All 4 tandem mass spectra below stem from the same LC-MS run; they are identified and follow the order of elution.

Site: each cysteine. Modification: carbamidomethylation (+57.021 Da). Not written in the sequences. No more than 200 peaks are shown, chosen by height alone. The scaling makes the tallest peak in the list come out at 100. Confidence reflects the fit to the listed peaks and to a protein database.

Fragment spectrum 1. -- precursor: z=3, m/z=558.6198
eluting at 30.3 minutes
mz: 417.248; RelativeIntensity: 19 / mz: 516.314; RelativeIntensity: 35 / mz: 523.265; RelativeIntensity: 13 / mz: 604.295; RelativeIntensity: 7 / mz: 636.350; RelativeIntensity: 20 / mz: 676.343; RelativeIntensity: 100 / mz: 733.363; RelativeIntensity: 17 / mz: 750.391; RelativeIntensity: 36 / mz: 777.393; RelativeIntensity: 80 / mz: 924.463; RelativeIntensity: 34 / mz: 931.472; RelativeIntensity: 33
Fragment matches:
417.248: y3+
516.314: y4+
676.343: y5+
777.393: y6+
924.463: y7+
523.265: b5+
636.350: b6+
750.391: b7+
733.363: b7-NH3+
Match: KHDAALNFTCVELR (very strong, 99%)
Stretches of unproven order: K1-A5, E12-R14

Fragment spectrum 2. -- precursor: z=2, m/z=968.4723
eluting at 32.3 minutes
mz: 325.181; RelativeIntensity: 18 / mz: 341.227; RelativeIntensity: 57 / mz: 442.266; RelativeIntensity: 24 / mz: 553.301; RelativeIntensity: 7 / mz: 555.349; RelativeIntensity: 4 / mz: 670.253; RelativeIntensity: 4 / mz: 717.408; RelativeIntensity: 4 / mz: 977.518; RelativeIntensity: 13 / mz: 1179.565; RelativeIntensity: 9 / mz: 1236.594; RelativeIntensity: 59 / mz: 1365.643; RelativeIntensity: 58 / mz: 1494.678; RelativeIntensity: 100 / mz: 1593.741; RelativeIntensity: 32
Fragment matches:
555.349: y5+
977.518: y8+
1179.565: y10+
1236.594: y11+
1365.643: y12+
1593.741: y14+
442.266: b5+
1494.678: b14+
325.181: b4-H2O+
553.301: b6-H2O+
Match: LGATVEEGSDYCVITPPK (strong, 90%)
Stretches of unproven order: L1-T4, S9-D10, Y11-V13, T15-K18

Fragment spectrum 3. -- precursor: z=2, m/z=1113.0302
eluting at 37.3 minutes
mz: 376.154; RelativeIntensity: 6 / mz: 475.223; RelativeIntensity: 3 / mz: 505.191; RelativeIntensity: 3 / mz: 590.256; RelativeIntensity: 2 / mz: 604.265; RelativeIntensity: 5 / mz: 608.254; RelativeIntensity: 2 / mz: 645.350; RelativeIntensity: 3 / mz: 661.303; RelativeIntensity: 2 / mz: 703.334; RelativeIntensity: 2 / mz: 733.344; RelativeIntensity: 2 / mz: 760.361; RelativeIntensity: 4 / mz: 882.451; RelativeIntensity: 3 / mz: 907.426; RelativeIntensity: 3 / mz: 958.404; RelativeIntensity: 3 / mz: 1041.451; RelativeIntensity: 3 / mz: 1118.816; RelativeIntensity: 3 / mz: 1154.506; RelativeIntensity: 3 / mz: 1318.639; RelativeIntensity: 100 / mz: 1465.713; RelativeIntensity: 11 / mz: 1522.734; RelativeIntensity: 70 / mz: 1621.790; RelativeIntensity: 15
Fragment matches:
1318.639: y12+
1465.713: y13+
1522.734: y14+
1621.790: y15+
475.223: b4+
604.265: b5+
703.334: b6+
760.361: b7+
907.426: b8+
376.154: int DIM(+15.99)
Match: VDIM(+15.99)EVGFPGSSEEELETIK (strong, 90%)
Stretches of unproven order: V1-M4, P9-K20

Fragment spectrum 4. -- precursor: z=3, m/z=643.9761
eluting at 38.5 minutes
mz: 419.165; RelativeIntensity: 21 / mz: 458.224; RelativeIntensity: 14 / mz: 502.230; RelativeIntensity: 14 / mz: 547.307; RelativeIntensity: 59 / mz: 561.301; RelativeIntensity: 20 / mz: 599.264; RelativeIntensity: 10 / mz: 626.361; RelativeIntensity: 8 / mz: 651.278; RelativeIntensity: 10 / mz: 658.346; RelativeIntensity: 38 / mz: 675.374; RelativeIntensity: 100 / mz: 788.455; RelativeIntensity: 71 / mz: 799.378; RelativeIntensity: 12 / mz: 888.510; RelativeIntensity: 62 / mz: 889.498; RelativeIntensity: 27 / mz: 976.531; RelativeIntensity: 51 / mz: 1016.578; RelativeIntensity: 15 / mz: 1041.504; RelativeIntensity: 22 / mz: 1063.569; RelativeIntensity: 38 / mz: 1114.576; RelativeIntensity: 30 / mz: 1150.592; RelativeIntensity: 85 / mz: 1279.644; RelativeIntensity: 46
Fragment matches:
547.307: y5+
675.374: y6+
788.455: y7+
889.498: y8+
976.531: y9+
1063.569: y10+
1150.592: y11+
1279.644: y12+
651.278: b6+
658.346: y6-NH3+
502.230: b5-H2O+
458.224: int IQSE
Match: DFVSAMESSSTIQSEIAK (strong, 90%)
Protein: Serine hydroxymethyltransferase 1, mitochondrial (SHM1, Q9SZJ5)
Stretches of unproven order: D1-M6, S14-K18

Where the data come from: Derived from Arabidopsis thaliana. Enzyme used for proteolysis: trypsin. The experiment used Q Exactive as its mass spectrometer.